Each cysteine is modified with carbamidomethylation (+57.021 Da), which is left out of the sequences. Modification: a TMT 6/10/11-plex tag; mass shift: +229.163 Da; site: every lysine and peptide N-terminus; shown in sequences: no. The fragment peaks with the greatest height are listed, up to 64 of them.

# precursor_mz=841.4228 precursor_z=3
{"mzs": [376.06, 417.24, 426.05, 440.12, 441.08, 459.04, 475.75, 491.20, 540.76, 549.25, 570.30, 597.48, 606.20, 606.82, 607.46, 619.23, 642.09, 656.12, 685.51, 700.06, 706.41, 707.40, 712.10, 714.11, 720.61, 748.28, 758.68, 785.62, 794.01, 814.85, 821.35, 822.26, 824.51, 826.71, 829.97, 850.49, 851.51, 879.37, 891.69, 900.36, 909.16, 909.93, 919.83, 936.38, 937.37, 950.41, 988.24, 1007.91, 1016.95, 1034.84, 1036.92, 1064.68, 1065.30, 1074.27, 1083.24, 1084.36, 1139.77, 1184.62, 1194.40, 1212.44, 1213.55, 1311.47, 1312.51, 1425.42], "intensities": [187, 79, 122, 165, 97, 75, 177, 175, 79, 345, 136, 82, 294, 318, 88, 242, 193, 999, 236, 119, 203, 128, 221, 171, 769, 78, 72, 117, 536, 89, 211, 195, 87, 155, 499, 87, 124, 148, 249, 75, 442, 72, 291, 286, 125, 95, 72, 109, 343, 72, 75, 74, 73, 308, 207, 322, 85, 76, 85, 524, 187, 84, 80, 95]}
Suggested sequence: ILNNGHAFNVEFDDSQDK via the M+1 peak
Posterior probability: 85%
Other contenders: VKS[+79.9663]FVIDVDTGT[+79.9663]VS[+79.9663]K 10%
Modified residues: only the fixed ones; Calculated mass: 2520.2651 Da; Bonds covered: 12 of 17; Order not fixed by the main ion series: I1-N3, G5-H6, A7-F8, E11-F12
What each peak is for the first candidate: y1 = 376.06; b6 2+ = 440.12; y2 = 491.20; b8 2+ = 549.25; b3 = 570.30; b9 2+ = 606.20; y8 2+ = 606.82; y3 = 619.23; y9 2+ = 656.12; y4 = 706.41; y5 = 821.35; y14 2+ = 919.83; y6 = 936.38; y6 isotope = 937.37; y8-H2O = 1194.40; y8 = 1212.44; y8 isotope = 1213.55; y9 = 1311.47; y9 isotope = 1312.51

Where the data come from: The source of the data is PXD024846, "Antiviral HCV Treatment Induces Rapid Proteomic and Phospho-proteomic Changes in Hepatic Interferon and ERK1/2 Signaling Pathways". Material from Homo sapiens was analysed. The sample: material: liver biopsy; clinical group: chronic hepatitis C virus infection; treatment: before and after direct-acting antiviral therapy mixed in TMT plex. What were the spectra measured on? Orbitrap Fusion. The fragment scans are low resolution (about ±0.5 m/z).